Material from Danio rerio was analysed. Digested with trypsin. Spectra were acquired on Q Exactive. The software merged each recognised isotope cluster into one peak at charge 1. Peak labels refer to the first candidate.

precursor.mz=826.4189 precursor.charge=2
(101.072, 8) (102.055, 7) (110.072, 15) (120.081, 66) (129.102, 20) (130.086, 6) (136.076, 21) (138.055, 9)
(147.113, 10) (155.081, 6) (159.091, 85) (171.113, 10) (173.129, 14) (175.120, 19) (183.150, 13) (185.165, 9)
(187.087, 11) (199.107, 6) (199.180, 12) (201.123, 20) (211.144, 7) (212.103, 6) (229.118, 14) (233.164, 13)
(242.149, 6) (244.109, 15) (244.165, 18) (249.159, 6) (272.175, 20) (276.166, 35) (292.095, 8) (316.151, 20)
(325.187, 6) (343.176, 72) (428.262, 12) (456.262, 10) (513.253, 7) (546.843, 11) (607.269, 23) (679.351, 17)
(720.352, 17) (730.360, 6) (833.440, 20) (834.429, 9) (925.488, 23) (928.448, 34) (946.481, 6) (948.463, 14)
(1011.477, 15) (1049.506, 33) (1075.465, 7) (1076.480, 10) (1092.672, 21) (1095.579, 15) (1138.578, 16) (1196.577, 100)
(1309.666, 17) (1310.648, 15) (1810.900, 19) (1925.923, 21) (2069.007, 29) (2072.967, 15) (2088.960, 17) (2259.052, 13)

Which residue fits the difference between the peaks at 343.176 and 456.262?
The residue matching the gap of 113.086 is leucine or isoleucine (L/I), residue mass 113.084.

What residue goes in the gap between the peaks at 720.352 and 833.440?
Here the gap is 113.088, a match for leucine or isoleucine (L/I) with its residue mass of 113.084.

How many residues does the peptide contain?
The peptide has 14 residues.

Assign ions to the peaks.
y(1) +R 175.12; y(2) +T 276.17; y(5) +SED 607.27; y(6) +L 720.35; y(7) +L 833.44; y(8) +D 948.46; y(9) +T 1049.51; y(10) +F 1196.58; y(11) +I 1309.67; b(3) +VGW 343.18; b(4) +I 456.26; a(2) 129.10; a(4) 428.26; internal LS-CO 173.13; internal LS 201.12; internal DL 229.12; internal GW 244.11; Imm-E 102.06; Imm-F 120.08; Imm-W 159.09

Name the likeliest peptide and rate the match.
  VGWIFTDLLSEDTR (99%)

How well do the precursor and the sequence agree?
Computed m/z 826.4199, giving -1.3 ppm error.

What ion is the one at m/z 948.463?
The ion at m/z 948.463 is y(8), corresponding to the last 8 residues (DLLSEDTR), charge 1+.

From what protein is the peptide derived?
Nuclear protein localization protein 4 homolog (nploc4, Q7ZVI8), residues 324 to 337.